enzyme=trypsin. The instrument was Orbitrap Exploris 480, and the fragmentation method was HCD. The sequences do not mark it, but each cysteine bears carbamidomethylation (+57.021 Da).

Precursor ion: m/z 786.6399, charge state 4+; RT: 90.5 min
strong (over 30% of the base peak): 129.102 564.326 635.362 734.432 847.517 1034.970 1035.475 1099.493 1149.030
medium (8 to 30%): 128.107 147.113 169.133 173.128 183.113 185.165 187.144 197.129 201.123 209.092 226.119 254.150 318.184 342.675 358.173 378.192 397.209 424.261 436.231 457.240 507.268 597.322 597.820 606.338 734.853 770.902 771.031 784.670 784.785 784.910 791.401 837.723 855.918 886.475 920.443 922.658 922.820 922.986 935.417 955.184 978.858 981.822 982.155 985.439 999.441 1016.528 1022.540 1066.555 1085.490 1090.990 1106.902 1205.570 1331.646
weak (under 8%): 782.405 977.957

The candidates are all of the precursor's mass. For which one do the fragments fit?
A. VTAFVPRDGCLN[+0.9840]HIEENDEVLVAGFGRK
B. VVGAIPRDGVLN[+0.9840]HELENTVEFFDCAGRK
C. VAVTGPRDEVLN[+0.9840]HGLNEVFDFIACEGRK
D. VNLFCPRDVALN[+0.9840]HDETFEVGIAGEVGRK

Option A. Matching the b and y ions to the spectrum gives 19 for A, 1 for B, 1 for C and 1 for D.

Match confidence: very likely
Fragment matches:
m/z 129.102: y1-H2O+
m/z 147.113: y1+
m/z 169.133: VP-CO internal
m/z 173.128: a2+
m/z 183.113: b2-H2O+
m/z 197.129: VP internal
m/z 201.123: b2+
m/z 254.150: b3-H2O+
m/z 318.184: y6++
m/z 424.261: y8++
m/z 564.326: y5+
m/z 635.362: y6+
m/z 734.432: y7+
m/z 734.853: b13++
m/z 791.401: b14++
m/z 847.517: y8+
m/z 855.918: b15++
m/z 886.475: b8+
m/z 920.443: b16++
m/z 981.822: y26+++
m/z 982.155: y26+++ isotope
m/z 1034.970: b18++
m/z 1035.475: b18++ isotope
m/z 1090.990: b19-NH3++
m/z 1099.493: b19++
m/z 1149.030: b20++
m/z 1205.570: b21++
m/z 1331.646: b12+